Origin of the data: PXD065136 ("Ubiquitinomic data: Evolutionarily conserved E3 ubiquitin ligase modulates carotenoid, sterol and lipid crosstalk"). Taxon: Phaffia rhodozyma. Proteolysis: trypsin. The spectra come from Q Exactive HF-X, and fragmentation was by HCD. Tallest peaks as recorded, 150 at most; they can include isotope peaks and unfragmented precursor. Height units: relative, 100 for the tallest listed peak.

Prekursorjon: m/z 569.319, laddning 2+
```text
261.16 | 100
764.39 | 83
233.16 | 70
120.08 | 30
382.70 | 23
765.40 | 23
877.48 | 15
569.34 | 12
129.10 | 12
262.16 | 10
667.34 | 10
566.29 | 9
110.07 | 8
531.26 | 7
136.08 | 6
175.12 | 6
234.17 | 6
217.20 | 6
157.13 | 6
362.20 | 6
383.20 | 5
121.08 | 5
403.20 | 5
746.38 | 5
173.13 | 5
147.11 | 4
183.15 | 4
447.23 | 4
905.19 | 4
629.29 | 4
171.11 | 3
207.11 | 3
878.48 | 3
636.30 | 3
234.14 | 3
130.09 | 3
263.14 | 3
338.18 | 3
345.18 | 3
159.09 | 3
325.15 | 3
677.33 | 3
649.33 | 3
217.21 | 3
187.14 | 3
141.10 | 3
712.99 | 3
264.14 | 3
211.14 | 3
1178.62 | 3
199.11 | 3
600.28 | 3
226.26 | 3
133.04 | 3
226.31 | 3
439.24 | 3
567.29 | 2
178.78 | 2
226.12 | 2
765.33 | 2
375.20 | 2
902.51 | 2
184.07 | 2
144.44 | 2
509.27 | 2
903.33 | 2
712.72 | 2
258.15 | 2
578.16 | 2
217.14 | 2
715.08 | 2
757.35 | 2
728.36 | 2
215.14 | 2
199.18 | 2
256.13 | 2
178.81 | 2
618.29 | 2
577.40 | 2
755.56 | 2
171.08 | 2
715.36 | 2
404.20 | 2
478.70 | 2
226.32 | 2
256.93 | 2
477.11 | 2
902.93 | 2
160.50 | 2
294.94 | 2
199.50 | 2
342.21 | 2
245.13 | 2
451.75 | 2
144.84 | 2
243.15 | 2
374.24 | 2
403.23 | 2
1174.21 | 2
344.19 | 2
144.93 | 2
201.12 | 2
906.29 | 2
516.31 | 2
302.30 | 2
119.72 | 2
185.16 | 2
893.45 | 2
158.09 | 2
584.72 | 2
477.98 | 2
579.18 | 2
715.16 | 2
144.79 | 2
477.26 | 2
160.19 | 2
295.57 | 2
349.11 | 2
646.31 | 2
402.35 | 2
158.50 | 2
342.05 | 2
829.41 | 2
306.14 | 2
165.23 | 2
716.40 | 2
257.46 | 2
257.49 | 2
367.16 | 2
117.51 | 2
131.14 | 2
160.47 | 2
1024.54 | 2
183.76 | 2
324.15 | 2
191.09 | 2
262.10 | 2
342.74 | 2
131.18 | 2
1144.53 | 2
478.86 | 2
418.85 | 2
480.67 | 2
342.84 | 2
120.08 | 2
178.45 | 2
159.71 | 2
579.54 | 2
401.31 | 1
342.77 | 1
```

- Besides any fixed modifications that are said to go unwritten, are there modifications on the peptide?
  None.

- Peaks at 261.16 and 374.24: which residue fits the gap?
  It works out to 113.08, which fits leucine or isoleucine (L/I) (residue mass 113.08).

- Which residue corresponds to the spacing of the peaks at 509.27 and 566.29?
  With a residue mass of 57.02, glycine (G) matches the gap of 57.02.

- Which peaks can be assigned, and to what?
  [(261.16, "b2"), (764.39, "y7"), (233.16, "a2"), (120.08, "imm(F)"), (382.70, "y7++"), (765.40, "y7 M+1"), (877.48, "y8"), (129.10, "y1-H2O"), (262.16, "b2 M+1"), (667.34, "y6"), (566.29, "y5"), (531.26, "PTGFQ internal"), (234.17, "a2 M+1"), (362.20, "y3"), (383.20, "y7++ M+1"), (121.08, "imm(F) M+1"), (403.20, "PTGF internal"), (746.38, "y7-H2O"), (147.11, "y1"), (183.15, "IP-CO internal"), (171.11, "PT-CO internal"), (878.48, "y8 M+1"), (234.14, "y2"), (130.09, "y1-NH3"), (345.18, "y3-NH3"), (649.33, "y6-H2O"), (211.14, "IP internal"), (199.11, "PT internal"), (439.24, "y8++"), (567.29, "y5 M+1"), (509.27, "y4"), (256.13, "PTG internal"), (618.29, "PTGFQS internal"), (404.20, "PTGF internal M+1"), (374.24, "b3"), (344.19, "y3-H2O"), (306.14, "TGF internal"), (1024.54, "y9")]

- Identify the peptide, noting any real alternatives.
  IFIPTGFQSK
Assignment confidence: confident

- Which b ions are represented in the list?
  b2 and b3.

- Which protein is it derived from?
  Ribose-5-phosphate isomerase (A0A0F7SIG7), residues 88 to 97.